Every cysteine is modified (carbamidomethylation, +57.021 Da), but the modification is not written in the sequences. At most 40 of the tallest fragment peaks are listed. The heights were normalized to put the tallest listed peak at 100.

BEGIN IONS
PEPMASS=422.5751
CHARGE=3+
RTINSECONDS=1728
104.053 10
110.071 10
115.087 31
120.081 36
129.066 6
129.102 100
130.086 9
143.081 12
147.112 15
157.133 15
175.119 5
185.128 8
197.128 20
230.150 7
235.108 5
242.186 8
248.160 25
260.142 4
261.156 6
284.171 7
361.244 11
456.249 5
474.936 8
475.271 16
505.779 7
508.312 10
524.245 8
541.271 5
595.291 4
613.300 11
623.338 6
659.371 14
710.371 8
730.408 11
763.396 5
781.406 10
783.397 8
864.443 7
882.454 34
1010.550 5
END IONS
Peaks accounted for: y1 at 147.11, y2 at 248.16, y3 at 361.24, y4 at 508.31, y5 at 623.34, y6 at 710.37, y7 at 781.41, y8 at 882.45, y9 at 1010.55, y9++ at 505.78, b2 at 143.08, y1-H2O at 129.10, y1-NH3 at 130.09, y2-H2O at 230.15, y7-H2O at 763.40, y8-H2O at 864.44, a2 at 115.09, internal-AL-CO at 157.13, internal-AL at 185.13, internal-LK at 242.19, imm(F) at 120.08
Likeliest peptide: AALKTASDFITK
Assignment confidence: 99%
Modified residues: none; Calculated monoisotopic mass: 1264.7027 Da; Mass error: +0.6 ppm; Explained intensity: 69%; Backbone bonds with an ion: 10 of 11; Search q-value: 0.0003; Source protein: Gelsolin (GSN, P06396); Protein positions: 357-368; Protein's organism: Homo sapiens; Measured neutral mass: 1264.703 Da; Stretches of unproven order: none

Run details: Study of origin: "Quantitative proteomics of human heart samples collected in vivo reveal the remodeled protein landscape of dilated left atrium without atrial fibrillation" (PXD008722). organism=Homo sapiens. Experimental condition: material: right atrium biopsy; clinical group: mitral valve regurgitation; fraction: 11. The digest was prepared with trypsin. Recorded with HCD fragmentation (instrument: Q Exactive).